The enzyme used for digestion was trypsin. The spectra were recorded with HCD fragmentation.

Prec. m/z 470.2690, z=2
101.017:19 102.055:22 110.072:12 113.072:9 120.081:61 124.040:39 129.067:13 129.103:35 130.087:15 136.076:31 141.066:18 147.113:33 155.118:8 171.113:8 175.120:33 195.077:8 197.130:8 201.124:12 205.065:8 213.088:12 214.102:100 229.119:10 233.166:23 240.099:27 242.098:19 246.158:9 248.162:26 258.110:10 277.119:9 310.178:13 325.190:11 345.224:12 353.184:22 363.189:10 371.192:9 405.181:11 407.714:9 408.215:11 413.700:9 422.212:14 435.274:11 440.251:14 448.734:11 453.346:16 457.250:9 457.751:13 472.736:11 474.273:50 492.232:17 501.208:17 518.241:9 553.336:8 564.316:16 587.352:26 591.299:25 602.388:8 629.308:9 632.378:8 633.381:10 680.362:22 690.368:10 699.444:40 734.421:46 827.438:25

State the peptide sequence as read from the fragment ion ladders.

The precursor sits at m/z 470.2690 with charge 2+, so the neutral mass is 938.523 Da.

Start at 19.018 (water plus a proton) and follow the y series from the C-terminus:
y1 175.120: +156.102 = R
y2 246.158: +71.038 = A
y3 345.224: +99.066 = V
y4 474.273: +129.049 = E
y5 587.352: +113.079 = L/I
Last y ion to MH+: 352.18 = an unassigned stretch

b ions, from the N-terminus, starting at a proton (1.007):
b 240.099: +239.092 = an unassigned stretch
b 353.184: +113.085 = L/I

What the steps support is <gap 239.092>LLEVAR; they leave the rest open. L is written for L/I.

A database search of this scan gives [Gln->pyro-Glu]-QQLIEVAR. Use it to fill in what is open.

Gap 239.092 -> [Gln->pyro-Glu]-QQ (239.091)
The peptide's calculated mass is 938.519 Da.

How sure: 99%
Marked peaks:
- y1, 175.12
- y2, 246.16
- y3, 345.22
- y4, 474.27
- y5, 587.35
- b2, 240.10
- b3, 353.18
- y4-NH3, 457.25
- a3, 325.19
- Imm-E, 102.06
Further peaks fit a co-eluting peptide: RNDDKNVVEIVVEDTK, charge 4, m/z 469.00; its peaks: y1 147.11, y2 248.16, y3 363.19, y4 492.23, b4 501.21, y5 591.30, b5 629.31, y6 690.37